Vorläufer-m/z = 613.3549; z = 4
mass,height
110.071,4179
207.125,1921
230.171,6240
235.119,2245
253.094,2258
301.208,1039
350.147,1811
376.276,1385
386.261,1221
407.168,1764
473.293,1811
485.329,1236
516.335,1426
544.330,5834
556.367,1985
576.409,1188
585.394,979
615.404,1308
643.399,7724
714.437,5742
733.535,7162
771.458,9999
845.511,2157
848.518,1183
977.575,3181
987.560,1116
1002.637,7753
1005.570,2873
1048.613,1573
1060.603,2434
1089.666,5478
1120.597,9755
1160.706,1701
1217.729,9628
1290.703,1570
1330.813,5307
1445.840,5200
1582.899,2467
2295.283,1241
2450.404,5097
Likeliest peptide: (tmt)-GVSAVAGPHDIGASPGDK(tmt)K(tmt)
Estimated probability: 0.99
PTMs: a TMT 6/10/11-plex tag on the N-terminus, a TMT 6/10/11-plex tag on K18 and a TMT 6/10/11-plex tag on K19 | Elemental formula: C99[13C]12H183N26[15N]3O32 | Calculated mass: 2449.3898 Da | Mass error: +0.3 ppm | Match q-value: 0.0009 | Protein: DIS3-like exonuclease 2 (DIS3L2, Q8IYB7) | Residues: 18-36 | Protein's organism: Homo sapiens | Order not fixed by the main ion series: G1-V2, P15-D17
Ions assigned: {"H immonium": 110.071, "internal PH-CO": 207.125, "tag ion": 230.171, "internal PH": 235.119, "internal HD": 253.094, "internal PHD": 350.147, "y1": 376.276, "b2": 386.261, "internal GPHD": 407.168, "b3": 473.293, "a4": 516.335, "b4": 544.330, "a5": 615.404, "b5": 643.399, "b6": 714.437, "y2": 733.535, "b7": 771.458, "a9": 977.575, "b9-H2O": 987.560, "y5": 1002.637, "b9": 1005.570, "y6": 1089.666, "b10": 1120.597, "y7": 1160.706, "y8": 1217.729, "b12": 1290.703, "y9": 1330.813, "y10": 1445.840, "y11": 1582.899, "prec": 2450.404}

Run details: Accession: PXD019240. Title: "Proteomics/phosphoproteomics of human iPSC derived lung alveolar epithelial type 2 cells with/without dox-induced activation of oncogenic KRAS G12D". The sample material stems from Homo sapiens. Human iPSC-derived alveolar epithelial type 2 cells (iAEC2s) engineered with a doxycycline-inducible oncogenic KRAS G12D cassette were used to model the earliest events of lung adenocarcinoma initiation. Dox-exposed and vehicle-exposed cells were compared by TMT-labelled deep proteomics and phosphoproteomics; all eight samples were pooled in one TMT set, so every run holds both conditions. Experimental condition: strain: iPSC line with NKX2-1 GFP and SFTPC tdTomato reporters; material: iPSC-derived alveolar epithelial type 2 cells; genotype: doxycycline-inducible KRAS G12D in AAVS1; extract: whole proteome; tmt mix: doxycycline vs vehicle. The protein sample was treated with trypsin for digestion. Measured on Q Exactive HF-X. These are deconvoluted peaks, so an ion of higher charge, the precursor included, can appear at its 1+ m/z.